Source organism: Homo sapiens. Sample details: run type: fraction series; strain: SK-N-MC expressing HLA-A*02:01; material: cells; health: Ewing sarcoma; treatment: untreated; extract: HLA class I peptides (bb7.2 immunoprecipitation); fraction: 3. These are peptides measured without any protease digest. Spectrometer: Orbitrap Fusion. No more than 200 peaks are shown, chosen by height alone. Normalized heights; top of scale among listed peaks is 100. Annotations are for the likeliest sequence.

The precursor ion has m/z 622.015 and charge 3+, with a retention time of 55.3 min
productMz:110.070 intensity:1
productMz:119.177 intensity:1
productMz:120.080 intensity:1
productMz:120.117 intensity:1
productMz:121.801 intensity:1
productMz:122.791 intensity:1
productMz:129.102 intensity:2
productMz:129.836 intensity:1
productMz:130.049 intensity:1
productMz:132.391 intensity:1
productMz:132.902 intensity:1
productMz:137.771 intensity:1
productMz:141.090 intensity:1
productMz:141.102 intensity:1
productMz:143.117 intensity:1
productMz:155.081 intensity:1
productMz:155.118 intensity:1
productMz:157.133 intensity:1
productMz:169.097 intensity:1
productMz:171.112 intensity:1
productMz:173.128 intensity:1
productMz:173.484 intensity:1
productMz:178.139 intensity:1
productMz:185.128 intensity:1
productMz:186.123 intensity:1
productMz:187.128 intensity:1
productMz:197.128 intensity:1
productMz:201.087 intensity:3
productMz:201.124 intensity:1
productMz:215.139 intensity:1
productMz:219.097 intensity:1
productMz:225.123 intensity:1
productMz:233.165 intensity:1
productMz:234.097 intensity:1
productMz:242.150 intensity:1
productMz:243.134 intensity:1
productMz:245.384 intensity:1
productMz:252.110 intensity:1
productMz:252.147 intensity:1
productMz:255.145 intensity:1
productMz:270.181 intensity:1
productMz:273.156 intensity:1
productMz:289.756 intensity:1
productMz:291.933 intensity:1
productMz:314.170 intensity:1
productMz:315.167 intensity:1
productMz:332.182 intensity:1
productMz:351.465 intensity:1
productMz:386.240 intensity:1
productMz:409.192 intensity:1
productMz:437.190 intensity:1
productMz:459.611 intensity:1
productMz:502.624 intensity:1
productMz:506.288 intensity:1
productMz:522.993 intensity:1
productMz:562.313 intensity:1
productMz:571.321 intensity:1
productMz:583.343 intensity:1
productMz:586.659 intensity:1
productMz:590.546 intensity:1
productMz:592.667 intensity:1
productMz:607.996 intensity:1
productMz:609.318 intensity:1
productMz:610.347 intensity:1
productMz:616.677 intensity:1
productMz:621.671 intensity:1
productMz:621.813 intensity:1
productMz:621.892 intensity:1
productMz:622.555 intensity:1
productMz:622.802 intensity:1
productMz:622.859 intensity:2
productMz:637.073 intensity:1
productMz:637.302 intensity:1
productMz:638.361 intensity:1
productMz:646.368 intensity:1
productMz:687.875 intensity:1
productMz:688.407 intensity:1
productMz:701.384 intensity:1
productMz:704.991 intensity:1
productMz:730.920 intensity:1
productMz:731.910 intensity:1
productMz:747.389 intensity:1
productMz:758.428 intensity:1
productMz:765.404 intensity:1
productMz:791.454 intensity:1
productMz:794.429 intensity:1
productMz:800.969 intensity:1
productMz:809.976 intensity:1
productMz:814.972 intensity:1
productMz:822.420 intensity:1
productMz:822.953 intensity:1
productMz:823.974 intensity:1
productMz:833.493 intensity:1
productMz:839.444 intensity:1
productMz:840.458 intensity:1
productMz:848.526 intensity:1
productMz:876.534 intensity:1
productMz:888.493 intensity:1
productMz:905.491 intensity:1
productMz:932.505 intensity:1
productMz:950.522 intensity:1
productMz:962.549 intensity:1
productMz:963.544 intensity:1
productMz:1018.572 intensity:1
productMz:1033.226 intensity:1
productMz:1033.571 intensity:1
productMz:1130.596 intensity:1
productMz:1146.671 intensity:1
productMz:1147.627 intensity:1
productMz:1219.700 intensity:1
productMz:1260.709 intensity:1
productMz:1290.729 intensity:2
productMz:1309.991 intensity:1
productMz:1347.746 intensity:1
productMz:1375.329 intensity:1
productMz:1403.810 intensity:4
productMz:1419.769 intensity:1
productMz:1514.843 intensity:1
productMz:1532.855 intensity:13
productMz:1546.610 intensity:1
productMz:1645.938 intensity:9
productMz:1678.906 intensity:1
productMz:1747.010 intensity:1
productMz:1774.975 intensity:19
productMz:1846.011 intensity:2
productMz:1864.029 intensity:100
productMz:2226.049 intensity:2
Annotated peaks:
y2 219.10
y3 332.18
y7 758.43
y17 1678.91
b2 186.12
b3 273.16
b4 386.24
b6 571.32
b9 822.42
b10 950.52
b13 1219.70
b13^2 610.35
b14 1290.73
b15 1403.81
b16 1532.86
b17 1645.94
b18 1774.98
y2-H2O 201.09
y3-H2O 314.17
y13-H2O^2 638.36
b2-NH3 169.10
b3-H2O 255.15
b10-H2O 932.51
b16-H2O 1514.84
a9 794.43
parent 1864.03
int(GLA) 242.15
int(GGH) 252.11
int(VGL) 270.18
int(SIN) 315.17
Imm-H 110.07
b2 M+1 187.13
Assignment: GKSINAGGHKVGLALELEA (prob. 0.90)
Modified residues: none | Theoretical neutral mass: 1863.0214 Da | Matched intensity: 83% | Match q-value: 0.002 | From protein: Non-selective voltage-gated ion channel VDAC2 (VDAC2, P45880) | Taxon: Homo sapiens | Neutral mass: 1863.023 Da | Order not shown by the fragments: G1-K2, N5-A6, G7-H9, V11-G12